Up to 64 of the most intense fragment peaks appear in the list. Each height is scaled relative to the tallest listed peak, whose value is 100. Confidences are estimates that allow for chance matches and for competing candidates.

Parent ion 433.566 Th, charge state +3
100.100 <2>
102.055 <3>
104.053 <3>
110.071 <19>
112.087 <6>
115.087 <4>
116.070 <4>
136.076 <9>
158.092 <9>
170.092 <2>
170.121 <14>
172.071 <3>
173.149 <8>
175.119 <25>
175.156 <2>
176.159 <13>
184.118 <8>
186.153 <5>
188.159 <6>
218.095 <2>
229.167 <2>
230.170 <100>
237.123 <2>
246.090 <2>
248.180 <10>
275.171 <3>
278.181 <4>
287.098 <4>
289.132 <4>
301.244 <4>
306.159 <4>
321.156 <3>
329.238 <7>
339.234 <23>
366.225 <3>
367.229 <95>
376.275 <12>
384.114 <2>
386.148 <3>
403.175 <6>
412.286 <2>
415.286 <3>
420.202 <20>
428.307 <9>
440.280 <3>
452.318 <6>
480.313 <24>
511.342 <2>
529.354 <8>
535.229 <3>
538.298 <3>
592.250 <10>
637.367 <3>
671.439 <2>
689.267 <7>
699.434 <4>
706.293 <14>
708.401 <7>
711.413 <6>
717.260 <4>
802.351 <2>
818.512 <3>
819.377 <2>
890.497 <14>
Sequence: [+229.1629]-HLLNGDNMR
ID confidence: firm
Next best: nothing close
Mods: a TMT 6/10/11-plex tag on the N-terminus
Elemental formula: C51[13C]4H92N17[15N]O16S
Calculated monoisotopic mass: 1297.6764 Da
Intensity explained: 67%
Protein: Presequence protease, mitochondrial (PITRM1, Q5JRX3)
Position in protein: 771-779
Taxon: Homo sapiens
Measured neutral mass: 1297.676 Da
Order taken from the database: none
Fragment matches: 104.053 -> Imm-M; 110.071 -> Imm-H; 112.087 -> Imm-R-NH3; 158.092 -> y1-NH3; 172.071 -> int(NG); 175.119 -> y1; 184.118 -> b1++; 218.095 -> int(NM-CO); 230.170 -> tag ion; 246.090 -> int(NM); 287.098 -> int(NGD); 289.132 -> y2-NH3; 306.159 -> y2; 339.234 -> a1; 367.229 -> b1; 403.175 -> y3-NH3; 420.202 -> y3; 452.318 -> a2; 480.313 -> b2; 535.229 -> y4; 592.250 -> y5; 689.267 -> y6-NH3; 706.293 -> y6; 802.351 -> y7-NH3; 819.377 -> y7

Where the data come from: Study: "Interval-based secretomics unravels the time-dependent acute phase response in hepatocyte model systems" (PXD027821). Taxonomy: Homo sapiens. Conditions of this sample: material: secretome (cell culture supernatant). enzyme=trypsin. Run on Q Exactive.